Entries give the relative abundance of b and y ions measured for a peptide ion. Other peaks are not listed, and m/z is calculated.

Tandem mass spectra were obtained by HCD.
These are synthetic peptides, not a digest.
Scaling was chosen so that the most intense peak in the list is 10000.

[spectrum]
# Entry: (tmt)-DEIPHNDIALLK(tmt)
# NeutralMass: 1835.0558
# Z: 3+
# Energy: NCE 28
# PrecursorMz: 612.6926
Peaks
345.197, int 200 = b1
376.276, int 3000 = y1
411.221, int 2500 = b5++
468.243, int 2300 = b6++
474.240, int 700 = b2
489.360, int 3799 = y2
525.756, int 10000 = b7++
576.851, int 200 = y8++
582.298, int 6099 = b8++
587.324, int 2700 = b3
602.444, int 3501 = y3
617.817, int 7500 = b9++
625.377, int 900 = y9++
673.481, int 6001 = y4
674.359, int 2900 = b10++
681.919, int 100 = y10++
684.377, int 200 = b4
730.901, int 900 = b11++
786.565, int 1700 = y5
821.435, int 500 = b5
901.592, int 1200 = y6
1015.635, int 1000 = y7
1152.694, int 100 = y8

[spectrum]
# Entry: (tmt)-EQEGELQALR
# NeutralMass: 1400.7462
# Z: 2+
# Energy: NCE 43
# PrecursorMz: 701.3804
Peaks
175.119, int 10000 = y1
288.203, int 900 = y2
359.213, int 4299 = b1
487.271, int 2800 = b2
600.383, int 2400 = y5
616.314, int 2500 = b3
673.335, int 2600 = b4
729.425, int 200 = y6
786.447, int 1899 = y7
802.378, int 8501 = b5
915.462, int 2400 = b6
1043.521, int 1700 = b7
1114.558, int 300 = b8
1227.642, int 500 = b9

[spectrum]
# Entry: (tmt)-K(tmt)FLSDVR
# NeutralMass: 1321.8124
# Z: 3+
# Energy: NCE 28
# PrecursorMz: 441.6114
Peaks
175.119, int 400 = y1
274.187, int 7402 = y2
294.218, int 200 = b1++
367.752, int 100 = b2++
424.294, int 200 = b3++
467.810, int 100 = b4++
525.323, int 10000 = b5++
574.858, int 200 = b6++

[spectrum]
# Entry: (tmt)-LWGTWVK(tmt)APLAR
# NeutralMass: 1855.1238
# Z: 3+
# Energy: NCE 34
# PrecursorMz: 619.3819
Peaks
175.119, int 9702 = y1
246.156, int 500 = y2
343.254, int 7900 = b1
442.798, int 1200 = y6++
456.293, int 2000 = y4
527.330, int 2300 = y5
529.334, int 2100 = b2
585.371, int 1801 = y8++
586.355, int 1400 = b3
635.895, int 800 = y9++
664.406, int 5200 = y10++
665.408, int 7900 = b7++
687.403, int 3101 = b4
700.926, int 8198 = b8++
749.453, int 800 = b9++
757.446, int 10000 = y11++
805.995, int 3501 = b10++
841.513, int 4900 = b11++
873.482, int 1300 = b5
884.588, int 900 = y6
983.656, int 400 = y7

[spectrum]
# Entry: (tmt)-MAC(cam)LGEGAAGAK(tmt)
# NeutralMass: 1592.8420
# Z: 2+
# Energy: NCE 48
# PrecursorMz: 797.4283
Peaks
361.211, int 10000 = b1
376.276, int 4199 = y1
432.248, int 5801 = b2
447.313, int 1200 = y2
504.334, int 2000 = y3
575.371, int 1700 = y4
592.278, int 6401 = b3
646.409, int 500 = y5
703.430, int 700 = y6
705.363, int 1500 = b4
762.384, int 1700 = b5
889.494, int 800 = y8
891.427, int 1000 = b6
948.448, int 1400 = b7
1019.485, int 500 = b8

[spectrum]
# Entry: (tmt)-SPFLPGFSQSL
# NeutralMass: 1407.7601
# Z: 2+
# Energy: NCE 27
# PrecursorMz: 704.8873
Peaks
132.102, int 200 = y1
219.134, int 1000 = y2
317.202, int 400 = b1
347.193, int 400 = y3
434.225, int 400 = y4
561.323, int 1000 = b3
674.407, int 10000 = b4
735.367, int 3501 = y7
828.482, int 1200 = b6
848.451, int 300 = y8
975.550, int 1801 = b7
1062.582, int 900 = b8
1190.641, int 500 = b9

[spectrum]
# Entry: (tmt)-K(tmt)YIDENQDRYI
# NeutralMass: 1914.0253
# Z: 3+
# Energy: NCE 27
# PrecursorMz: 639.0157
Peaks
132.102, int 300 = y1
294.218, int 1000 = b1++
295.165, int 400 = y2
375.749, int 1300 = b2++
432.291, int 2500 = b3++
451.266, int 3899 = y3
489.805, int 10000 = b4++
554.326, int 2100 = b5++
611.348, int 1200 = b6++
675.377, int 900 = b7++
732.890, int 5801 = b8++
808.395, int 900 = y6
937.437, int 2300 = y7
1165.548, int 300 = y9